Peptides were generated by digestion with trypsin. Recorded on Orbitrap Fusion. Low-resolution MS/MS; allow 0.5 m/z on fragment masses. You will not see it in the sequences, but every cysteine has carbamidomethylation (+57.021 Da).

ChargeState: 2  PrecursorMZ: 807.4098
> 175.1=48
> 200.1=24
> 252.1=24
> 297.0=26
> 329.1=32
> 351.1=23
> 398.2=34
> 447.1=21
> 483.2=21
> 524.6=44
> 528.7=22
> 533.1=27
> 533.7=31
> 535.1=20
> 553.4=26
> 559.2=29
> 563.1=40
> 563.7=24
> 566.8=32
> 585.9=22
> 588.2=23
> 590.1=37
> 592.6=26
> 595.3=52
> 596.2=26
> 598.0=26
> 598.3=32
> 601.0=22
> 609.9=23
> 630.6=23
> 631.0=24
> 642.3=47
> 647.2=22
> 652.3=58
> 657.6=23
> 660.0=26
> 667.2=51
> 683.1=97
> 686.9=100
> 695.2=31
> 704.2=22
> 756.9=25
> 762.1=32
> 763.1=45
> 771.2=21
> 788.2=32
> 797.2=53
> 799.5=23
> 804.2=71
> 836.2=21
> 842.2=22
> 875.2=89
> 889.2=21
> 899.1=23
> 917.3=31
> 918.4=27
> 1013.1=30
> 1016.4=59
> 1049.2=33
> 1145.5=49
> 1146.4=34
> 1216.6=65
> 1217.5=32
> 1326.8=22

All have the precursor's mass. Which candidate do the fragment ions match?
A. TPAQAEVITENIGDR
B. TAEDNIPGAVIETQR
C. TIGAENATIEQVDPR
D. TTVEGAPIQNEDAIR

A

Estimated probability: 99%
Peak identities: y1 at 175.1 | y7 at 804.2 | y8 at 917.3 | y9 at 1016.4 | y10 at 1145.5 | y11 at 1216.6 | y14++ at 756.9 | b4 at 398.2 | b6 at 598.3 | b3-H2O at 252.1 | y10 13C at 1146.4 | y11 13C at 1217.5